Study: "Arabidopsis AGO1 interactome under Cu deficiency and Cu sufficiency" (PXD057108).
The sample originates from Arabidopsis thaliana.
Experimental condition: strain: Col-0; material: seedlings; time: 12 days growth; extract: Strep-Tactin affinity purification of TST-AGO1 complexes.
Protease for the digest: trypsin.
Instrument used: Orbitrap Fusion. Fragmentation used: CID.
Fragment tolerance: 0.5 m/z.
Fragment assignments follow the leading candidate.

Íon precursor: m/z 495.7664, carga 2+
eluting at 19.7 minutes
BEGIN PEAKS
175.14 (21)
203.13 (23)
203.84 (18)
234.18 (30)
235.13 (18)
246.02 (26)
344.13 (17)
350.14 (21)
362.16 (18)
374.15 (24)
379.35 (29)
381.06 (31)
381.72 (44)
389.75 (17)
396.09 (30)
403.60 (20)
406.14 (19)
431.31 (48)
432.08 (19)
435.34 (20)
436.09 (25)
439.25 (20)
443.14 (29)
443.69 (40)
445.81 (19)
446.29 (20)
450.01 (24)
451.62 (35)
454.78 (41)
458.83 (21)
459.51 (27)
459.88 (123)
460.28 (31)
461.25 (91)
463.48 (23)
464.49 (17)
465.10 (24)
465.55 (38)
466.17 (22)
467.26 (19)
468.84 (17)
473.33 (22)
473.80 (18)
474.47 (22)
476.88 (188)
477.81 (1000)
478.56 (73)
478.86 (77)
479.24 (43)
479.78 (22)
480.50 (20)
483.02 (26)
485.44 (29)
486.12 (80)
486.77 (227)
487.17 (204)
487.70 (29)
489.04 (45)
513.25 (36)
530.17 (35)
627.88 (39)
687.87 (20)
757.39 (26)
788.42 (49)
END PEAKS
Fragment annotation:
234.18,y2
362.16,y3
461.25,y4
788.42,y7
203.13,b2
431.31,b4
530.17,b5
757.39,b7
513.25,b5-17
175.14,a2
486.77,prec-18(2+)
Candidates, best first: {"TTNNVVQSK": "98%"}
Molecular formula: C40H71N13O16
Measured neutral mass: 989.518 Da
Residues whose order the peaks leave open: S8-K9